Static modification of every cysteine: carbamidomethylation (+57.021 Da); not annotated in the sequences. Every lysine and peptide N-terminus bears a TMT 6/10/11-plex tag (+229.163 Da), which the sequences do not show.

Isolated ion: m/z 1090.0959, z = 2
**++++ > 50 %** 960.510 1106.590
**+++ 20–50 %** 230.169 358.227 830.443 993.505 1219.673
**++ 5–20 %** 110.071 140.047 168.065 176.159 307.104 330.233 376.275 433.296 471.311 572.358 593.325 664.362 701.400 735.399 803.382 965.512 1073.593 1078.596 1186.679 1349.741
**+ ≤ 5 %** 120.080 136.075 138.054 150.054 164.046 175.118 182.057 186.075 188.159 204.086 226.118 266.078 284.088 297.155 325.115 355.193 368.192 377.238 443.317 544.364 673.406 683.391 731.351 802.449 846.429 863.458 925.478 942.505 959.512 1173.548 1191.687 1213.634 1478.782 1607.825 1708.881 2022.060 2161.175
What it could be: {"QLTEEYLIPQAACGK": "99%"}
Formula: C91[13C]8H161N21[15N]2O29S | Monoisotopic mass: 2178.1760 Da | Mass error: +0.6 ppm | Backbone bonds with an ion: 14 of 14 | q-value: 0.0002 | Protein: Tudor domain-containing protein (NEMVEDRAFT_v1g214512, A7SMF2) | Protein's organism: Nematostella vectensis | Order not fixed by the main ion series: none
Ions assigned: 960.510 = y7+; 1106.590 = b7+; 230.169 = tag ion; 993.505 = b6+; 1219.673 = b8+; 830.443 = b5+; 358.227 = b1+; 593.325 = y3+; 471.311 = b2+; 376.275 = y1+; 1073.593 = y8+; 701.400 = b4+; 433.296 = y2+; 664.362 = y4+; 735.399 = y5+; 572.358 = b3+; 330.233 = a1+; 965.512 = a6+; 1186.679 = y9+; 1078.596 = a7+; 1349.741 = y10+; 802.449 = a5+; 136.075 = Y immonium; 1478.782 = y11+; 443.317 = a2+; 226.118 = int. PQ; 297.155 = int. PQA; 863.458 = y6+; 1708.881 = y13+; 673.406 = a4+; 368.192 = int. PQAA; 1607.825 = y12+; 846.429 = y6-NH3+; 544.364 = a3+; 683.391 = b4-H2O+

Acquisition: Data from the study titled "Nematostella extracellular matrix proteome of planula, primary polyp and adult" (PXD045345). Species: Nematostella vectensis. Sample details: material: decellularized mesoglea (extracellular matrix). The sample was digested using trypsin. The instrument in this experiment was Q Exactive.